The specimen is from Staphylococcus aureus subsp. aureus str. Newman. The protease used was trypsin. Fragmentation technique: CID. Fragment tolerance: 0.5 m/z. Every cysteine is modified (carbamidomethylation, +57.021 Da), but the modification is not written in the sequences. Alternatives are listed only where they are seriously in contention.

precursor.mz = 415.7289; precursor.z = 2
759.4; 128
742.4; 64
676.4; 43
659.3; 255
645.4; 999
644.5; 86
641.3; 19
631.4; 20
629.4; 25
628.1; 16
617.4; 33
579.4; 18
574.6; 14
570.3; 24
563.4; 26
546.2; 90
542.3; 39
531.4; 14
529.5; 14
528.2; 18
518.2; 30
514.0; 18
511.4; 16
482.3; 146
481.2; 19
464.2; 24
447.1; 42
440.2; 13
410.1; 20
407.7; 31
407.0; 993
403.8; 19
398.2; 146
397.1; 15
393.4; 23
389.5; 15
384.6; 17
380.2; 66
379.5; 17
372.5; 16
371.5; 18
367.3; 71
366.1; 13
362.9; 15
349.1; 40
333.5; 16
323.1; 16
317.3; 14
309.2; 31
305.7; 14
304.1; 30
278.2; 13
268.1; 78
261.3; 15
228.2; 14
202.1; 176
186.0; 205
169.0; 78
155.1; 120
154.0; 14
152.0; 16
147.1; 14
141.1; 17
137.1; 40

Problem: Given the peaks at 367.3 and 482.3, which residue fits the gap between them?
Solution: gap=115.0; residue=aspartate (D); residue mass=115.0

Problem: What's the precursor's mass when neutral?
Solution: 829.443 Da, which is the difference m/z − 1.00728 multiplied by 2.

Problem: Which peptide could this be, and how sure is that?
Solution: ANYDVLK(+8) (99%)

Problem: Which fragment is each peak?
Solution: 155.1 (y1); 268.1 (y2); 367.3 (y3); 482.3 (y4); 645.4 (y5); 759.4 (y6); 380.2 (y6(2+)); 186.0 (b2); 349.1 (b3); 464.2 (b4); 563.4 (b5); 676.4 (b6); 137.1 (y1-H2O); 742.4 (y6-NH3); 169.0 (b2-NH3); 447.1 (b4-NH3); 546.2 (b5-NH3); 659.3 (b6-NH3); 407.0 (p-H2O(2+))

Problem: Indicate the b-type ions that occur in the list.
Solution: b2, b3, b4, b5 and b6.

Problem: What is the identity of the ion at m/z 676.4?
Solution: m/z 676.4 is assigned as b6, that is, the first 6 residues (ANYDVL), charge 1+.